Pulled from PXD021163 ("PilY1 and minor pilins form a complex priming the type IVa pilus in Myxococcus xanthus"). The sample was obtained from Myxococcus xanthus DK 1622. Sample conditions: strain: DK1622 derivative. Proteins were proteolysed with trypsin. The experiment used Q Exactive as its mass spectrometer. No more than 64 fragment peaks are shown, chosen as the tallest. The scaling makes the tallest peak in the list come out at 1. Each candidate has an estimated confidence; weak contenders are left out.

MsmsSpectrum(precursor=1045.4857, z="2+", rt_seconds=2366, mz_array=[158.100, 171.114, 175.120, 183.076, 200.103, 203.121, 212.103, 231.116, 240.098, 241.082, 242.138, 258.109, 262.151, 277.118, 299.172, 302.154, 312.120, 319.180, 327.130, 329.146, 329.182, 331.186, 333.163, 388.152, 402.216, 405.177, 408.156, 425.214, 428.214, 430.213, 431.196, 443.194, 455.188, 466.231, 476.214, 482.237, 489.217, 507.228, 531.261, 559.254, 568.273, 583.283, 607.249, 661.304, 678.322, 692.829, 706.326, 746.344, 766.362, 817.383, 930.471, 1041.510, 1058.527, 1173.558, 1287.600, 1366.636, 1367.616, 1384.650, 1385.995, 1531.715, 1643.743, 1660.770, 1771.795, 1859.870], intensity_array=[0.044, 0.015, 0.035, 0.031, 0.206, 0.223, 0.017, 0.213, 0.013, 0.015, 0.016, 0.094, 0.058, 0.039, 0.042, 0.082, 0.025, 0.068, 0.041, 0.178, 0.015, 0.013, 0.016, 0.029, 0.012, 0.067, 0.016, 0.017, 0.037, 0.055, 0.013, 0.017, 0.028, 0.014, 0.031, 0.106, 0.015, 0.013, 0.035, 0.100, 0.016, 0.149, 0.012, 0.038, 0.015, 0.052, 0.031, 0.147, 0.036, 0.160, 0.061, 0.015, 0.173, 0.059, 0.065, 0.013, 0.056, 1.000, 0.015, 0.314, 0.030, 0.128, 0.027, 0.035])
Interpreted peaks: 171.114 -> int(VA), 175.120 -> y1, 200.103 -> int(AQ), 203.121 -> a2, 212.103 -> int(PN), 231.116 -> b2, 240.098 -> int(QE-H2O), 258.109 -> int(QE), 262.151 -> y2, 277.118 -> int(EF), 299.172 -> int(VAQ), 302.154 -> b3, 327.130 -> int(PND), 329.146 -> int(AQE), 402.216 -> a4, 405.177 -> int(QEF), 425.214 -> y3, 428.214 -> int(VAQE), 430.213 -> b4, 455.188 -> int(PNDQ), 476.214 -> int(AQEF), 482.237 -> y4, 531.261 -> a5, 559.254 -> b5, 568.273 -> int(PNDQL), 583.283 -> y5, 692.829 -> y12^2, 706.326 -> b6, 746.344 -> y6, 766.362 -> y13^2, 817.383 -> y7, 930.471 -> y8, 1041.510 -> y9-NH3, 1058.527 -> y9, 1173.558 -> y10, 1287.600 -> y11, 1366.636 -> y12-H2O, 1367.616 -> y12-NH3, 1384.650 -> y12, 1531.715 -> y13, 1643.743 -> y14-NH3, 1660.770 -> y14, 1771.795 -> y15-NH3, 1859.870 -> y16
Best candidate: MVAQEFPNDQLAYTGYSR
Reliability: secure
Modifications: none; Formula: C92H136N24O30S; Calculated monoisotopic mass: 2088.9575 Da; Mass error: -0.3 ppm; Matched intensity: 91%; Order not fixed by the main ion series: M1-V2